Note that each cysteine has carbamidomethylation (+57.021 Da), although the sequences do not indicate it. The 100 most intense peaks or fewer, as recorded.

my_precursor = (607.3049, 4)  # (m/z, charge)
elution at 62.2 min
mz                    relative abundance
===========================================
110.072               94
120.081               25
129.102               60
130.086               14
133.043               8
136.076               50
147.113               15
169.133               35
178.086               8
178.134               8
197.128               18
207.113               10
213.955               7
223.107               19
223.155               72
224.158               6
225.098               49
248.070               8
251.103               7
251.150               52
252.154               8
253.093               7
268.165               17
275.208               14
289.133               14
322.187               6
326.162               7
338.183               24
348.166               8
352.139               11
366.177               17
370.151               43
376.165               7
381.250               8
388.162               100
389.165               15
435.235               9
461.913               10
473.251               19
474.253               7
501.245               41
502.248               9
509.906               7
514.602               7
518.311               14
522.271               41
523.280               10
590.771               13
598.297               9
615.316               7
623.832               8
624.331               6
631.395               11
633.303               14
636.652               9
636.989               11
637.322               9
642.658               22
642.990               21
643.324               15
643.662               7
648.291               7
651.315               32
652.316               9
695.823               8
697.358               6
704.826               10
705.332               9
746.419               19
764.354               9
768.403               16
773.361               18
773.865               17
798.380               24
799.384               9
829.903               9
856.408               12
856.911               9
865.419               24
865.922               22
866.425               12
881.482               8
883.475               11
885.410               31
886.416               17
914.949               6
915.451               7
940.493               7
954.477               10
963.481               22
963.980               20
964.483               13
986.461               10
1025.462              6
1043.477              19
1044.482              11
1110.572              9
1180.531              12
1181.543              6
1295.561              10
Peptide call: YSHIPVALHLDHGTSFESCKK
Match probability: 99%
Modifications: only the fixed ones | Chemical formula: C108H164N30O32S | Error: +2.3 ppm | Share of listed intensity explained: 91% | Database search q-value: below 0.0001 | Protein match: Fructose-1,6-bisphosphate aldolase, class II (fba, A0ABN0BAG8) | Stretches of unproven order: Y1-S2
Fragment matches: 388.162 b3, 110.072 imm(H), 223.155 internal-HI-CO, 129.102 y1-H2O, 251.150 internal-HI, 136.076 imm(Y), 225.098 internal-SH, 370.151 b3-H2O, 501.245 b4, 522.271 y4, 169.133 internal-PV-CO, 651.315 y5, 885.410 y7, 120.081 imm(F), 338.183 internal-SHI, 865.419 y15 2+, 798.380 y6, 963.481 y17 2+, 865.922 y15 2+ 13C, 642.658 y17 3+, 642.990 y17 3+ 13C, 963.980 y17 2+ 13C, 1043.477 y9, 473.251 a4, 223.107 a2, 773.361 y13 2+, 197.128 internal-PV, 886.416 y7 13C, 773.865 y13 2+ 13C, 268.165 internal-PVA, 366.177 internal-HLD, 768.403 b7, 147.113 y1, 389.165 b3 13C, 643.324 y17 3+ 13C2, 130.086 y1-NH3, 275.208 y2, 633.303 y5-H2O, 289.133 internal-CK, 518.311 internal-PVALH, 590.771 y10 2+, 964.483 y17 2+ 13C2, 1180.531 y10, 856.408 y15-H2O 2+, 866.425 y15 2+ 13C2, 631.395 internal-PVALHL, 1044.482 y9 13C, 1295.561 y11, 704.826 y12 2+, 461.913 b12 3+, 986.461 y8, 954.477 y17-H2O 2+, 435.235 y3, 856.911 y15-H2O 2+ 13C, 764.354 y13-H2O 2+, 502.248 b4 13C, 652.316 y5 13C, 705.332 y12 2+ 13C, 829.903 y14 2+, 799.384 y6 13C, 598.297 b5, 133.043 imm(C(cam)), 381.250 internal-IPVA, 881.482 b8, 695.823 y12-H2O 2+, 252.154 internal-HI 13C, 623.832 b11 2+, 248.070 internal-SC, 514.602 b14 3+, 474.253 a4 13C, 251.103 b2, 915.451 y16 2+ 13C, 253.093 internal-DH, 326.162 y5 2+, 648.291 y11 2+, 376.165 internal-SCK, 643.662 y17 3+ 13C3, 697.358 b6, 1025.462 y9-H2O, 224.158 internal-HI-CO 13C, 914.949 y16 2+, 322.187 internal-ALH, 624.331 b11 2+ 13C, 1181.543 y10 13C

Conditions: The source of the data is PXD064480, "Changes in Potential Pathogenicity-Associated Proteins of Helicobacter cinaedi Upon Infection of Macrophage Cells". Sampled organism(s): Helicobacter cinaedi CCUG 18818 = ATCC BAA-847. Recorded for this sample: strain: ATCC BAA-847. Enzyme used for proteolysis: trypsin. Instrument for these spectra: Q Exactive HF.